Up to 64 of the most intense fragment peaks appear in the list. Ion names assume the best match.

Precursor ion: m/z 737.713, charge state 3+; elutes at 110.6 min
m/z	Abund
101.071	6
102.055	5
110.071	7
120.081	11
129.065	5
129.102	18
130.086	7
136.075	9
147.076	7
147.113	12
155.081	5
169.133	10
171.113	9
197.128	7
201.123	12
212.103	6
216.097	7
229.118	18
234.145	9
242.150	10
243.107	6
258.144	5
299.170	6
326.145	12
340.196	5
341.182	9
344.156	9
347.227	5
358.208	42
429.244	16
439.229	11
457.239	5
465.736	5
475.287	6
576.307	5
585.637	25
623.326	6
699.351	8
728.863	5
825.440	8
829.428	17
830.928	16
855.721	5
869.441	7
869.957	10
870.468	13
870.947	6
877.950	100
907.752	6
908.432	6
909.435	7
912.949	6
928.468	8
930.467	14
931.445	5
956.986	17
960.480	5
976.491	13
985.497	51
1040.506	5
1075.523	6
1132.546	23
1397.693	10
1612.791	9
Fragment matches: 147.113: y1 | 358.208: y3 | 429.244: y4 | 576.307: y5 | 930.467: y9 | 465.736: y9(2+) | 829.428: y16(2+) | 877.950: y17(2+) | 928.468: y18(2+) | 956.986: y19(2+) | 985.497: y20(2+) | 129.065: b2 | 242.150: b3 | 299.170: b4 | 457.239: b6 | 869.441: b10 | 129.102: y1-H2O | 130.086: y1-NH3 | 340.196: y3-H2O | 341.182: y3-NH3 | 976.491: y20-H2O(2+) | 439.229: b6-H2O | 101.071: a2 | 155.081: int. PG | 171.113: int. IG | 212.103: int. PN | 216.097: int. GGT | 102.055: immonium E | 120.081: immonium F
Ranking:
- GAIGGTPPAFNRAAPGAEFAPNK | 99%
Mods: none; Chemical formula: C99H151N29O29; Calculated mass: 2210.1232 Da; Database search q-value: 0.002; Source protein: Non-POU domain-containing octamer-binding protein (NONO, Q15233); Residues: 445-467; Order not shown by the fragments: G1-A2, P8-F10, N11-A14, P15-E18, P21-N22

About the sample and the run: The sample derives from Homo sapiens. Sample details: material: brain; extract: sarkosyl-insoluble fraction; method: label-free LC-MS/MS, Q Exactive Plus. For digestion, trypsin was used. Fragmentation: HCD.